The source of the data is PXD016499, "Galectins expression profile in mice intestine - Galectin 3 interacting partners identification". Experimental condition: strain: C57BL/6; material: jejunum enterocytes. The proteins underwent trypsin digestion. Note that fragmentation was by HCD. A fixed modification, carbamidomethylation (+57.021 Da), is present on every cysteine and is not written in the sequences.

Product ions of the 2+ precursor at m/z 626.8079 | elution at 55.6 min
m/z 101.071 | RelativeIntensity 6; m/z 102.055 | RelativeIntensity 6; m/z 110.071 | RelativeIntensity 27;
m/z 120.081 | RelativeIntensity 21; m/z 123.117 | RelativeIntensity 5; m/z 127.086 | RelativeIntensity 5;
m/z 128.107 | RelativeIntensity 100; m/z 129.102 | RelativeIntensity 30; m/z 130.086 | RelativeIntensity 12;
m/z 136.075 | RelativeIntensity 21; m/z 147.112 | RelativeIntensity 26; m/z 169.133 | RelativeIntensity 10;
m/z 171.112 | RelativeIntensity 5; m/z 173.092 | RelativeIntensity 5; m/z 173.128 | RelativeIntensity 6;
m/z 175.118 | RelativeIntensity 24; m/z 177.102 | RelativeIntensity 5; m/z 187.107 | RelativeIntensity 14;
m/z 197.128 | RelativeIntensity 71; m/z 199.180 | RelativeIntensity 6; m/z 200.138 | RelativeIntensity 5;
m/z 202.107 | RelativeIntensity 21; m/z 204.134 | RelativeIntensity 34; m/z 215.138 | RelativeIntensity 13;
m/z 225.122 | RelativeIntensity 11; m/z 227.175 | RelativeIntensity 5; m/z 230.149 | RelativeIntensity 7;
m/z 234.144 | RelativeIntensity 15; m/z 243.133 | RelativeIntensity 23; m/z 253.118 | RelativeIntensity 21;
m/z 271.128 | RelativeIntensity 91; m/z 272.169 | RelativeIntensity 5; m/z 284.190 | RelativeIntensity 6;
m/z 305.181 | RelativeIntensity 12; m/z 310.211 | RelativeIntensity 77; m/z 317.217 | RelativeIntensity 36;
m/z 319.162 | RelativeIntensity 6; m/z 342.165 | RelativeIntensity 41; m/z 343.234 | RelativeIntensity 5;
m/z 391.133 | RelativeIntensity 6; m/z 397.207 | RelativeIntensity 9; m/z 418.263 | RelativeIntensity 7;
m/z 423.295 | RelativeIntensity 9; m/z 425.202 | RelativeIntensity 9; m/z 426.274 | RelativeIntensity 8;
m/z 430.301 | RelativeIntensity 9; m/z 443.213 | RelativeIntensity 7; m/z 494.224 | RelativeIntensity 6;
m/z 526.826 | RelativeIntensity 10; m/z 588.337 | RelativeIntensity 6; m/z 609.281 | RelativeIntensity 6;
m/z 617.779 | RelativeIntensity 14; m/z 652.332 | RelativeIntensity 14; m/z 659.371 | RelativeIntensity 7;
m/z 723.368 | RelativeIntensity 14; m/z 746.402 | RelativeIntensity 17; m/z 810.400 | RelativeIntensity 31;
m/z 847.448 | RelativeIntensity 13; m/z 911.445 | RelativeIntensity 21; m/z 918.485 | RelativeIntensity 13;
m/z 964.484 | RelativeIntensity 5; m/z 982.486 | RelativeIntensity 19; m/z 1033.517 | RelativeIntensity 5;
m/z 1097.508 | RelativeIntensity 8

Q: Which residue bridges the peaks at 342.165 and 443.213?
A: Difference 101.048, in line with threonine (T) (residue mass 101.048).

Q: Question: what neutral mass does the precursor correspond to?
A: The value is 1251.601 Da, the product of (m/z − 1.00728) and 2.

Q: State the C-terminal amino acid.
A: The residue is lysine (K).

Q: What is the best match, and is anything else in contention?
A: (ac)-IDATSASM(ox)LASK
Est. probability: 0.85

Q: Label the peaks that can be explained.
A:
128.107: a(1)
271.128: b(2)
342.165: b(3)
810.400: y(8)
129.102: y(1)-H2O
147.112: y(1)
243.133: a(2)
911.445: y(9)
253.118: b(2)-H2O
982.486: y(10)
746.402: y(8)-CH4SO
234.144: y(2)
723.368: y(7)
652.332: y(6)
847.448: y(9)-CH4SO
918.485: y(10)-CH4SO
130.086: y(1)-NH3
305.181: y(3)
425.202: b(4)-H2O
1097.508: y(11)
443.213: b(4)
659.371: y(7)-CH4SO
418.263: y(4)
588.337: y(6)-CH4SO
1033.517: y(11)-CH4SO
173.092: int(AT)

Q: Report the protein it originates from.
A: Protein disulfide-isomerase A4 (Pdia4, P08003), residues 113 to 124.

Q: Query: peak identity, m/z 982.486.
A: m/z 982.486, ion y(10), the last 10 residues (ATSASMLASK), charge 1+.